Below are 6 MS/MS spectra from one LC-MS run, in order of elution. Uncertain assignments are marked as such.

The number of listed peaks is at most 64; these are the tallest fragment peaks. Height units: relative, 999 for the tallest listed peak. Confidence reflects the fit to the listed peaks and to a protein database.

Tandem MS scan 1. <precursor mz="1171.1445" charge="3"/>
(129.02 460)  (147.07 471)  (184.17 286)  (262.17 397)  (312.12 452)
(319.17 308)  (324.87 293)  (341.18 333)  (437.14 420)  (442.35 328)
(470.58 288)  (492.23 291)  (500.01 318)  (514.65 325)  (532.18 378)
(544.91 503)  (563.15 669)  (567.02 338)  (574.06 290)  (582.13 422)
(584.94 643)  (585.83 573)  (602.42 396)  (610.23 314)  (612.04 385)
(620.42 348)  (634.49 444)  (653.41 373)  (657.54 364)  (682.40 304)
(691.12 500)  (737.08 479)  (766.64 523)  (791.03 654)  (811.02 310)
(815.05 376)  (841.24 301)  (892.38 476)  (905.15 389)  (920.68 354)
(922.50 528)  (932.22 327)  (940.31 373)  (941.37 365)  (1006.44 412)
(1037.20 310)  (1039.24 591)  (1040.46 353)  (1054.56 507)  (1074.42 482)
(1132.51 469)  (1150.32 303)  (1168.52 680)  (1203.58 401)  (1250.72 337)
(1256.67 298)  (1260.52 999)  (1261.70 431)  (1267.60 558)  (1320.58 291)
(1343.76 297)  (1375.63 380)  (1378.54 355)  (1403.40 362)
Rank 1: EVDEHSNENNVATLNNEEDGGS[Phospho]AGEEKDEGDK
Conf.: probable, 90%
Not ruled out: EVDEHSNENNVAT[Phospho]LNNEEDGGSAGEEKDEGDK [unlikely, 5%]
What each peak is (first sequence):
m/z 1260.52: y13-H3PO4
m/z 1168.52: b10
m/z 563.15: y5
m/z 584.94: b10++
m/z 1267.60: b11
m/z 1054.56: b9
m/z 691.12: y6
m/z 147.07: y1
m/z 129.02: y1-H2O
m/z 634.49: b11++
m/z 1261.70: y13-H3PO4 iso1
m/z 1006.44: y9
m/z 1203.58: y12-H3PO4
m/z 262.17: y2
m/z 1375.63: y14-H3PO4
m/z 940.31: b8
m/z 610.23: b5
m/z 1037.20: y19++
m/z 319.17: y3
m/z 1320.58: b12-H2O
m/z 574.06: y11-H3PO4++
m/z 470.58: b8++

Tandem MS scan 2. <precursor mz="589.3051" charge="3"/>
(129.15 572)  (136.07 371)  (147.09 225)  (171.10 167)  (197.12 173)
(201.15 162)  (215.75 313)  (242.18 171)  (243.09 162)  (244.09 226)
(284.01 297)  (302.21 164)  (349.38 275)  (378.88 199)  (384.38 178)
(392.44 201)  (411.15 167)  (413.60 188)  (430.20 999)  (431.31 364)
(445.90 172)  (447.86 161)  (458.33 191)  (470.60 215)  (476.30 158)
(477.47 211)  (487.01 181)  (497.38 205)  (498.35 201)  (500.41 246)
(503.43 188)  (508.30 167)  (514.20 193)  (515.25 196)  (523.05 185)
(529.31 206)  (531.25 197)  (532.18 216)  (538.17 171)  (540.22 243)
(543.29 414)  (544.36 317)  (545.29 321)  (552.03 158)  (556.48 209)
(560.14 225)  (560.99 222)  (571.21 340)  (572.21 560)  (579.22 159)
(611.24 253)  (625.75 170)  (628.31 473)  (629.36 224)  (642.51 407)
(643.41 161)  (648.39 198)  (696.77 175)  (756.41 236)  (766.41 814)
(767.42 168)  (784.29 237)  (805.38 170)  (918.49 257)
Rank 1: KLSTIVNQSS[Phospho]PTPASR
Conf.: probable, 85%
Not ruled out: KLSTIVNQS[Phospho]SPTPASR [unlikely, 15%]
What each peak is (first sequence):
m/z 430.20: y4 or b4
m/z 628.31: y6
m/z 543.29: b5
m/z 642.51: b6
m/z 215.75: b4++ or y4++
m/z 611.24: y6-NH3
m/z 756.41: b7
m/z 244.09: y2-H2O
m/z 629.36: y6 iso1
m/z 378.88: b7++
m/z 531.25: y5
m/z 514.20: y5-NH3 or y10-H3PO4++
m/z 242.18: b2
m/z 643.41: b6 iso1

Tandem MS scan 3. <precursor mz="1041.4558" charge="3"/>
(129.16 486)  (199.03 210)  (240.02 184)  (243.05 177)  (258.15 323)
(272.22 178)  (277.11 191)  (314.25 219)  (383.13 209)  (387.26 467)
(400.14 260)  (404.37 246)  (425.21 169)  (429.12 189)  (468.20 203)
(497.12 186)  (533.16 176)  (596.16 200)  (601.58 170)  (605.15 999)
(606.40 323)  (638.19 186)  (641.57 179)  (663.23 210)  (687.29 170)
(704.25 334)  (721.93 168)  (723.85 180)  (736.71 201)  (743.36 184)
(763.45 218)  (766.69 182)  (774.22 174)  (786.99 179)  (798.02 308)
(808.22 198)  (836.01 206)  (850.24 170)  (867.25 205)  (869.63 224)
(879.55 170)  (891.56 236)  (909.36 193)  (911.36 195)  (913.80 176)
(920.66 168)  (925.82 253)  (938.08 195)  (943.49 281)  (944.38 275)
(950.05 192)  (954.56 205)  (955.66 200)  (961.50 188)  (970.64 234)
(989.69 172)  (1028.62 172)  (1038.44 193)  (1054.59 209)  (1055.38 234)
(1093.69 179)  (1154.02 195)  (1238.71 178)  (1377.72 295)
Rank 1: KYLQETSENS[Phospho]LT[Phospho]PTNSNTSYVSNQEK
Conf.: unlikely, 20%
Not ruled out: KYLQETSENSLT[Phospho]PTNS[Phospho]NTSYVSNQEK [unlikely, 15%]; KYLQETSENS[Phospho]LTPTNS[Phospho]NTSYVSNQEK [unlikely, 15%]; KYLQETS[Phospho]ENSLT[Phospho]PTNSNTSYVSNQEK [unlikely, 5%]
What each peak is (first sequence):
m/z 605.15: y5
m/z 129.16: y1-H2O
m/z 387.26: b3-H2O or y3-NH3
m/z 704.25: y6
m/z 258.15: y2-H2O or b4-H2O++
m/z 404.37: y3
m/z 1055.38: y9
m/z 763.45: b6
m/z 954.56: y8
m/z 867.25: y7
m/z 736.71: y13++
m/z 1038.44: y9-NH3
m/z 961.50: b8-H2O
m/z 638.19: b11-H3PO4++
m/z 533.16: b4
m/z 850.24: b7 or y7-NH3
m/z 687.29: b11++ or y6-NH3

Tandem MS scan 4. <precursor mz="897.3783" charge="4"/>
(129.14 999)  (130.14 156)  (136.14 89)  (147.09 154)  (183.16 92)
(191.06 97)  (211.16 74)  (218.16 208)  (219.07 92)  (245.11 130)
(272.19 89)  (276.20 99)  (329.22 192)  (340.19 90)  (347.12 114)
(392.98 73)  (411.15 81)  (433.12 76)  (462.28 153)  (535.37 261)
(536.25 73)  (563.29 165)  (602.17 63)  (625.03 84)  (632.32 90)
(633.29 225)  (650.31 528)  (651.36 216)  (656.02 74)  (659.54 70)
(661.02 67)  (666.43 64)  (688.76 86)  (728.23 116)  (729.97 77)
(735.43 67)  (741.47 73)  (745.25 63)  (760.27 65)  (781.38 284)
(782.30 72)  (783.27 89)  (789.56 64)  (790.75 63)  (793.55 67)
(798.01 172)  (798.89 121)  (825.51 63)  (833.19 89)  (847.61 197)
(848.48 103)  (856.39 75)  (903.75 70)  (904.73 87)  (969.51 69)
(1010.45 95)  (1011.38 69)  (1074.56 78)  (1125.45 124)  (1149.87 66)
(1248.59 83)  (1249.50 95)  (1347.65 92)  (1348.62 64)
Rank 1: AFKPLESDADKYNDVIEDES[Phospho]DDDNMSTDEAK
Conf.: confident, 98%
What each peak is:
m/z 129.14: y1-H2O
m/z 650.31: y6
m/z 781.38: y7
m/z 633.29: y6-NH3
m/z 651.36: y6 iso1
m/z 218.16: y2
m/z 847.61: b15++
m/z 329.22: b3-H2O or y3-H2O
m/z 798.01: b14++
m/z 563.29: y5
m/z 147.09: y1
m/z 462.28: y4
m/z 1125.45: y10
m/z 347.12: y3
m/z 191.06: a2
m/z 1010.45: y9
m/z 1347.65: b12-H2O
m/z 632.32: y6-H2O
m/z 136.14: Y immonium
m/z 783.27: b20+++
m/z 1074.56: b10
m/z 782.30: y7 iso1
m/z 1011.38: y9 iso1

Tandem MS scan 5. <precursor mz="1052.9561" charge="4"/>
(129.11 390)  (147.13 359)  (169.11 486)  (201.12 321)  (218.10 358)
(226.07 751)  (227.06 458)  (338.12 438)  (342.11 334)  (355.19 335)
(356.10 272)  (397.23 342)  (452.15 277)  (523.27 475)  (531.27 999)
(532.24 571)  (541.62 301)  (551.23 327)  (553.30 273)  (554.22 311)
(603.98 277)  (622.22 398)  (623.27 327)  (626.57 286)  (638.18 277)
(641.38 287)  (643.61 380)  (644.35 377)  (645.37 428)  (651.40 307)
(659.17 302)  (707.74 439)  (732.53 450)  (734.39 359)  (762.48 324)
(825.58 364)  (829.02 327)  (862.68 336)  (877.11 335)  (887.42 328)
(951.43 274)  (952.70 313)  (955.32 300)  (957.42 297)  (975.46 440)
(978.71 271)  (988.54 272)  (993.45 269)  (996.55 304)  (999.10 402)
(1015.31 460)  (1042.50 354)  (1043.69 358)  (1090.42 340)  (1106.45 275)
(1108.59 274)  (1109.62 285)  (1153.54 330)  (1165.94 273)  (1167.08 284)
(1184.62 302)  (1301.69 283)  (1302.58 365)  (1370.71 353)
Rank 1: ENEPVAEVADENKMPEDTTDVEQVAS[Phospho]PNDNESNPSEAK
Conf.: possible, 55%
Not ruled out: ENEPVAEVADENKMPEDT[Phospho]TDVEQVASPNDNESNPSEAK [unlikely, 20%]; ENEPVAEVADENKMPEDTT[Phospho]DVEQVASPNDNESNPSEAK [unlikely, 15%]
What each peak is (first sequence):
m/z 531.27: y5
m/z 226.07: b2-H2O
m/z 732.53: y7
m/z 975.46: y9
m/z 645.37: y6
m/z 129.11: y1-H2O
m/z 147.13: y1
m/z 218.10: y2
m/z 1090.42: y10
m/z 355.19: b3-H2O
m/z 551.23: b5-H2O
m/z 651.40: y12++
m/z 957.42: y9-H2O
m/z 1301.69: y12
m/z 452.15: b4-H2O
m/z 1106.45: y20++

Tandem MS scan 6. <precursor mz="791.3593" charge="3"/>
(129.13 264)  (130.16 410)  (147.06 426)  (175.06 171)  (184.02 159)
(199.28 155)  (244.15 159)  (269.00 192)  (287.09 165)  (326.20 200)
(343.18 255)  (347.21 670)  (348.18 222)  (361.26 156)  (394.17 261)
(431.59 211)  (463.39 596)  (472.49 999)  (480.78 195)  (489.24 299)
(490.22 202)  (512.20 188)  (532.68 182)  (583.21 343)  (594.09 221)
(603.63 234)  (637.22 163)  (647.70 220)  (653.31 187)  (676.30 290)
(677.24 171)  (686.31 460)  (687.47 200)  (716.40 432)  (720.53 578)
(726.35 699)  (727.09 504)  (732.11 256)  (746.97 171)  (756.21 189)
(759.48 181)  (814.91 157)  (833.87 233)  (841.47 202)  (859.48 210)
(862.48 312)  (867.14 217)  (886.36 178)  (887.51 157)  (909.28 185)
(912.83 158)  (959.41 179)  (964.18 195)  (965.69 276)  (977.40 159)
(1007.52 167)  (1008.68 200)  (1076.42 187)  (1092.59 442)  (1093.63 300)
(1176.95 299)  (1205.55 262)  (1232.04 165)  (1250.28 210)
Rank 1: ERSSS[Phospho]FIS[Phospho]ILDDETRDTLK
Conf.: unlikely, 35%
Not ruled out: ERSS[Phospho]SFIS[Phospho]ILDDETRDTLK [unlikely, 30%]; ERS[Phospho]SSFIS[Phospho]ILDDETRDTLK [unlikely, 25%]
What each peak is (first sequence):
m/z 463.39: y12-H3PO4+++
m/z 1092.59: y9
m/z 147.06: y1
m/z 862.48: y7
m/z 1093.63: y9 iso1
m/z 489.24: y8++
m/z 676.30: b6-H3PO4
m/z 129.13: y1-H2O
m/z 1205.55: y10
m/z 343.18: y3-H2O
m/z 603.63: y10++
m/z 756.21: b6-H2O or b12++
m/z 959.41: y8-H2O
m/z 746.97: b12-H2O++
m/z 977.40: y8
m/z 361.26: y3

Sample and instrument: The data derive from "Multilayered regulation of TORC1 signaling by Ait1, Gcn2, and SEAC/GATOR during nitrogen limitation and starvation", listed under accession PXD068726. The material is from Saccharomyces cerevisiae. The proteins had been digested by trypsin. MS/MS acquired on Orbitrap Fusion Lumos. Fragment m/z values are accurate only to about 0.5.